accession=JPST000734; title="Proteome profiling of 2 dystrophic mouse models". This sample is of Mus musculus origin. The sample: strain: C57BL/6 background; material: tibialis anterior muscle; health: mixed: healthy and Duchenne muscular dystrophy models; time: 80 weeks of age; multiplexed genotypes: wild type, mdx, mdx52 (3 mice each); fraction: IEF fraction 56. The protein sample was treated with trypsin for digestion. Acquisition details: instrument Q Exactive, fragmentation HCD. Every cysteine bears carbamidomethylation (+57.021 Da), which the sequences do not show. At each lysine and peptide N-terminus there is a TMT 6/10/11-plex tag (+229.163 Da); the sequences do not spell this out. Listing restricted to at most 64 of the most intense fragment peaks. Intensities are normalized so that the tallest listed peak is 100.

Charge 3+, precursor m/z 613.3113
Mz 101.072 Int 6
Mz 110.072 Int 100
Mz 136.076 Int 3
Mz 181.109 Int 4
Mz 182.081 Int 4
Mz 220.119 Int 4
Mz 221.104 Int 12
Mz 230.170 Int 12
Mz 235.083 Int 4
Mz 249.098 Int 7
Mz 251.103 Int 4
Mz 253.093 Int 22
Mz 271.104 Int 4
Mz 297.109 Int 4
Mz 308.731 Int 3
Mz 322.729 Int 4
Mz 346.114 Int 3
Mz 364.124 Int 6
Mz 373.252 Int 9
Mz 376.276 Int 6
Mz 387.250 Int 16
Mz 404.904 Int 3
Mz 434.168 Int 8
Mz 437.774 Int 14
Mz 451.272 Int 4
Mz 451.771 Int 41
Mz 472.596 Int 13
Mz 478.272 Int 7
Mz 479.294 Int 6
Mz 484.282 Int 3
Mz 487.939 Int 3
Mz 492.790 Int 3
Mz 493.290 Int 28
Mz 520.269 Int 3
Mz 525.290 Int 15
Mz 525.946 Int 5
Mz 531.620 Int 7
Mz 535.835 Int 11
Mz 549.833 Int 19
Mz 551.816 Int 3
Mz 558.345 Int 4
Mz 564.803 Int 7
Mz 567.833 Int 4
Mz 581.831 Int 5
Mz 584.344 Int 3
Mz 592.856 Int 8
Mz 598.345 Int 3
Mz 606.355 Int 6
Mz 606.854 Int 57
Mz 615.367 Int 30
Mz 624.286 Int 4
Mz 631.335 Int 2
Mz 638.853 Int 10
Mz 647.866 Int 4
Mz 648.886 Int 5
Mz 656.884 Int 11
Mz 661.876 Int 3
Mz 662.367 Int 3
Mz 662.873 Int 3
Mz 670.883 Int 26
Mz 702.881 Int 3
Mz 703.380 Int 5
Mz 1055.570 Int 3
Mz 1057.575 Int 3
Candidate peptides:
1) GKEEM[Oxidation]LNQHDY	confident, 99%
PTMs: oxidation on M5 | Molecular formula: C73[13C]8H126N18[15N]2O26S | Calculated monoisotopic mass: 1836.9082 Da | Matched intensity: 37% | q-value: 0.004 | Protein: Alpha-actinin-3 (Actn3, O88990) | Observed mass: 1836.912 Da | Cleavage: one end was not made by the enzyme | Order not shown by the fragments: G1-K2
Explained peaks: 110.072 is imm(H), 451.771 is b4++, 387.250 is b3++, 525.290 is b5++, 230.170 is whole tag, 638.853 is b7++, 434.168 is y3, 101.072 is imm(Q), 703.380 is b8++ M+1, 581.831 is b6++, 182.081 is y1, 322.729 is b2++, 297.109 is y2, 702.881 is b8++, 136.076 is imm(Y)